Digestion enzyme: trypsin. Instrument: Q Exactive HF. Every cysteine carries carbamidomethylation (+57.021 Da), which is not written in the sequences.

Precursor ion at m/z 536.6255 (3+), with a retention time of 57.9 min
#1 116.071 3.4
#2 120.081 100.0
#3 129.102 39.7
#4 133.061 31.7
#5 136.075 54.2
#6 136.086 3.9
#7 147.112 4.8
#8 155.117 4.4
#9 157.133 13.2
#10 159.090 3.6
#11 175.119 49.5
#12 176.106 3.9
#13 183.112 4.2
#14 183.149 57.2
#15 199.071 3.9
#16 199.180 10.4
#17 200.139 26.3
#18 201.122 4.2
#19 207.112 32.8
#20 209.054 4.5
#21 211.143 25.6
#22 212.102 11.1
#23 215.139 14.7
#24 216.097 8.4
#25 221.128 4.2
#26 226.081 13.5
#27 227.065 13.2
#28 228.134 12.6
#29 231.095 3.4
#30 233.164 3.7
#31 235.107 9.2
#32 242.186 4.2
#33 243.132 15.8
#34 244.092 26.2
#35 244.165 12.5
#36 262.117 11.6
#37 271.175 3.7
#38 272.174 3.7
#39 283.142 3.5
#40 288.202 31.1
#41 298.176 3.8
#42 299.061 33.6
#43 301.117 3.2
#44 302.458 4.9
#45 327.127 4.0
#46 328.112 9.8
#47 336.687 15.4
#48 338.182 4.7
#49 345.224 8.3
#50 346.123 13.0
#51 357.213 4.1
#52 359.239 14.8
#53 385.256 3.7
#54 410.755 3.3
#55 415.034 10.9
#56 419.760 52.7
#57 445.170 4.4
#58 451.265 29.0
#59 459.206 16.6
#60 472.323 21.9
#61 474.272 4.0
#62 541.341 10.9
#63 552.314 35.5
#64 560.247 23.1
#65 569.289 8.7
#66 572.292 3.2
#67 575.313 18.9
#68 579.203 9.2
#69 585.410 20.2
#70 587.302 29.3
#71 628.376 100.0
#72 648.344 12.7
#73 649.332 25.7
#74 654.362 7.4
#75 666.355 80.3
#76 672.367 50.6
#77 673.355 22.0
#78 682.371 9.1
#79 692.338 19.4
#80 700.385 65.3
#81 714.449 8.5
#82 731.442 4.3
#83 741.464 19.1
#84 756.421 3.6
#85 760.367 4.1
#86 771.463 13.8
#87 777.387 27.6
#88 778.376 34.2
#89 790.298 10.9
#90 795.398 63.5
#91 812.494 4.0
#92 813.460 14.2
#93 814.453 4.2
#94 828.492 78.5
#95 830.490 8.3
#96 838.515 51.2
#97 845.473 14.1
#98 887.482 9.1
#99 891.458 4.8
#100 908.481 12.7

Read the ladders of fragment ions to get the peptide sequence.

The precursor sits at m/z 536.6255 with charge 3+, so the neutral mass is 1606.855 Da.

y fragments, read from the C-terminus, starting with one water and one proton (19.018):
y1 175.119: +156.101 = R
y2 288.202: +113.083 = L/I
y3 451.265: +163.063 = Y
y4 552.314: +101.049 = T
y5 666.355: +114.041 = N
y6 795.398: +129.043 = E
y7 908.481: +113.083 = L/I
Going from the last y ion to the whole peptide (MH+): 699.38 = a gap (residues unknown)

b-ion series, N-terminus onward, starting at 1.007 (a proton):
b2 242.186: +241.179 = perhaps K + L/I (order unknown)
b3 357.213: +115.027 = D
b5 587.302: +230.089 = perhaps E + T, or M + V (order unknown)
b6 700.385: +113.083 = L/I

What the steps support is [241.179 Da]D[230.089 Da]LLENTYLR; they leave the rest open. Leu and Ile weigh the same, so both are written L.

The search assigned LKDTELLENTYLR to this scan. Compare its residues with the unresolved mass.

Gap 241.179 -> LK (241.179)
Gap 230.089 -> TE (230.090)
Calculated mass 1606.857 Da; observed 1606.855 Da.

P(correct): 99%
Annotation:
* 136.075 = immonium Y
* 175.119 = y_1
* 242.186 = b_2
* 271.175 = y_2-NH3
* 288.202 = y_2
* 328.112 = int DTE-H2O
* 346.123 = int DTE
* 357.213 = b_3
* 451.265 = y_3
* 459.206 = int DTEL
* 552.314 = y_4
* 569.289 = b_5-H2O
* 587.302 = b_5
* 648.344 = y_5-H2O
* 649.332 = y_5-NH3
* 666.355 = y_5
* 682.371 = b_6-H2O
* 700.385 = b_6
* 777.387 = y_6-H2O
* 778.376 = y_6-NH3
* 795.398 = y_6
* 891.458 = y_7-NH3
* 908.481 = y_7